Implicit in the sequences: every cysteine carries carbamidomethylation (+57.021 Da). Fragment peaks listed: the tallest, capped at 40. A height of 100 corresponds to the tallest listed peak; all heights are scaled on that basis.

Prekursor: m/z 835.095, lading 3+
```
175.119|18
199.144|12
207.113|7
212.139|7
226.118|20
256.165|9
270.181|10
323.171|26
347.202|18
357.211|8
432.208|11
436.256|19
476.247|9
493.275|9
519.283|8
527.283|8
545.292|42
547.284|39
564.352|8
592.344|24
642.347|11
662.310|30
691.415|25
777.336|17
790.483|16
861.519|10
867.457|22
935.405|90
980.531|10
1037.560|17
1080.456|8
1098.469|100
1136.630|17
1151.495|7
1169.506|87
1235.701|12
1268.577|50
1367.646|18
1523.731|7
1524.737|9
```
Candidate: TSKDLPPQIGVVVAYTGDDAETAR
Reliability: 0.99
Calculated monoisotopic mass: 2502.2602 Da | Share of listed intensity explained: 92% | Bonds covered: 17 of 23 | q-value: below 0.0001 | Measured neutral mass: 2502.263 Da | Order not shown by the fragments: T1-D4, P7-Q8, T16-G17, T22-A23
Ions assigned: 175.119 is y1 | 199.144 is internal VV | 226.118 is internal PQ | 256.165 is internal GVV | 270.181 is internal IGV | 323.171 is internal PPQ | 347.202 is y3 | 357.211 is internal KDL | 432.208 is b4 | 436.256 is internal LPPQ | 476.247 is y4 | 493.275 is internal PPQIG | 519.283 is b10++ | 527.283 is b5-H2O | 545.292 is b5 | 547.284 is y5 | 592.344 is internal PPQIGV | 642.347 is b6 | 662.310 is y6 | 777.336 is y7 | 867.457 is b8 | 935.405 is y9 | 980.531 is b9 | 1037.560 is b10 | 1080.456 is y10-H2O | 1098.469 is y10 | 1136.630 is b11 | 1151.495 is y11-H2O | 1169.506 is y11 | 1235.701 is b12 | 1268.577 is y12 | 1367.646 is y13 | 1523.731 is y15 | 1524.737 is y15 isotope

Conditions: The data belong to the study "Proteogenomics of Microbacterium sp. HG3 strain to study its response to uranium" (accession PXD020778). Species: Microbacterium sp. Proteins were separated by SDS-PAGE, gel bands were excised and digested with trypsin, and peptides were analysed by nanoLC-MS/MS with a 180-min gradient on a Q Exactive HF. Recorded for this sample: strain: HG3. Protease used: trypsin. The measurements were made on Q Exactive HF.